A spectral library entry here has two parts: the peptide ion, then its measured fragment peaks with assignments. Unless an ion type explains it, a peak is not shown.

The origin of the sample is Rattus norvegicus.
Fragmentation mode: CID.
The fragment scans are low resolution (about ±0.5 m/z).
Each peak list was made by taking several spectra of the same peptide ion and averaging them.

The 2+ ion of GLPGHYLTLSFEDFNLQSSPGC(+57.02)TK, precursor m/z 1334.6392
562.30; 23 (y(5))
625.50; 6 (b(6))
649.10; 8 (y(6))
736.30; 14 (y(7))
738.40; 10 (b(7))
839.20; 9 (b(8))
847.40; 9 (y(8)-NH3)
864.40; 6 (y(8))
934.60; 9 (b(9)-H2O)
952.40; 18 (b(9))
953.50; 8 (b(9) isotope)
977.40; 11 (y(9))
1039.40; 8 (b(10))
1091.50; 10 (y(10))
1092.50; 6 (y(10) isotope)
1186.80; 7 (b(11))
1238.40; 39 (y(11))
1239.60; 19 (y(11) isotope)
1240.80; 33 (y(22)-H2O++)
1249.90; 100 (y(22)++)
1315.70; 26 (b(12))
1430.60; 27 (b(13))
1431.70; 15 (b(13) isotope)
1482.50; 14 (y(13))
1483.70; 9 (y(13) isotope)
1577.80; 11 (b(14))
1629.60; 17 (y(14))
1630.70; 8 (y(14) isotope)
1691.60; 6 (b(15))
1716.60; 39 (y(15))
1717.70; 30 (y(15) isotope)
1804.90; 15 (b(16))
1805.90; 11 (b(16) isotope)
1829.80; 11 (y(16))
1830.80; 9 (y(16) isotope)
1930.90; 18 (y(17))
1931.80; 15 (y(17) isotope)
1933.00; 24 (b(17))
1934.10; 14 (b(17) isotope)
P(correct): 0.99

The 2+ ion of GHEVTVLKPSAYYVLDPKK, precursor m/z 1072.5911
372.40; 22 (y(3))
506.30; 6 (b(5)-H2O)
605.40; 19 (b(6)-H2O)
623.50; 25 (b(6))
624.50; 6 (b(6) isotope)
718.50; 20 (b(7)-H2O)
719.50; 6 (b(7)-H2O isotope)
736.50; 49 (b(7))
737.50; 10 (b(7) isotope)
864.30; 14 (b(8))
966.50; 6 (y(17)-H2O++)
975.60; 8 (y(17)++)
1008.40; 16 (y(8)-NH3)
1025.30; 6 (y(8))
1280.60; 100 (y(11))
1281.60; 54 (y(11) isotope)
1408.60; 34 (y(12))
1409.60; 20 (y(12) isotope)
1521.80; 25 (y(13))
1522.70; 17 (y(13) isotope)
1657.70; 7 (b(15))
1772.80; 87 (b(16))
1773.90; 77 (b(16) isotope)
P(correct): 0.99

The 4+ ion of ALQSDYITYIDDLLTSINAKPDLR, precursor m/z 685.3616
288.20; 17 (y(2))
407.20; 7 (y(7)++)
464.00; 34 (y(8)++)
500.30; 12 (y(4))
507.50; 54 (y(9)++)
558.00; 100 (y(10)++)
562.10; 8 (y(15)+++)
584.80; 14 (b(10)++)
614.60; 78 (y(11)++)
616.60; 19 (y(16)+++)
650.30; 29 (y(17)+++ or a(6))
671.10; 14 (y(12)++)
728.70; 27 (y(13)++)
756.50; 24 (b(13)++)
786.20; 81 (y(14)++)
791.30; 19 (b(7))
792.40; 7 (b(7) isotope)
813.10; 26 (b(14)++ or y(7))
833.50; 5 (y(15)-H2O++)
842.70; 53 (y(15)++)
854.50; 8 (b(15)-H2O++)
863.30; 17 (b(15)++)
874.30; 8 (b(8)-H2O)
892.30; 12 (b(8))
893.40; 5 (b(8) isotope)
898.10; 16 (b(16)-H2O++)
924.30; 27 (y(16)++)
954.60; 5 (b(17)-H2O++)
974.90; 17 (y(17)++)
1037.40; 7 (b(9)-H2O)
1055.30; 17 (b(9))
1056.40; 11 (b(9) isotope)
1398.40; 8 (b(12))
1399.50; 6 (b(12) isotope)
P(correct): 0.99

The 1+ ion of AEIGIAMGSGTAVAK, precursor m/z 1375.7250
633.40; 7 (y(7))
690.40; 22 (y(8))
691.40; 7 (y(8) isotope)
821.40; 22 (y(9))
822.50; 9 (y(9) isotope)
892.50; 26 (y(10))
893.50; 12 (y(10) isotope)
970.40; 14 (b(11)-H2O)
971.50; 6 (b(11)-H2O isotope)
1005.50; 7 (y(11))
1041.50; 25 (b(12)-H2O)
1042.50; 12 (b(12)-H2O isotope)
1059.40; 12 (b(12))
1060.50; 6 (b(12) isotope)
1062.60; 17 (y(12))
1063.60; 10 (y(12) isotope)
1140.50; 35 (b(13)-H2O)
1141.60; 18 (b(13)-H2O isotope)
1158.60; 21 (b(13))
1159.60; 11 (b(13) isotope)
1175.50; 53 (y(13))
1176.70; 32 (y(13) isotope)
1211.60; 20 (b(14)-H2O)
1212.60; 12 (b(14)-H2O isotope)
1229.60; 13 (b(14))
1230.60; 8 (b(14) isotope)
1357.70; 100 (parent-H2O)
P(correct): 0.99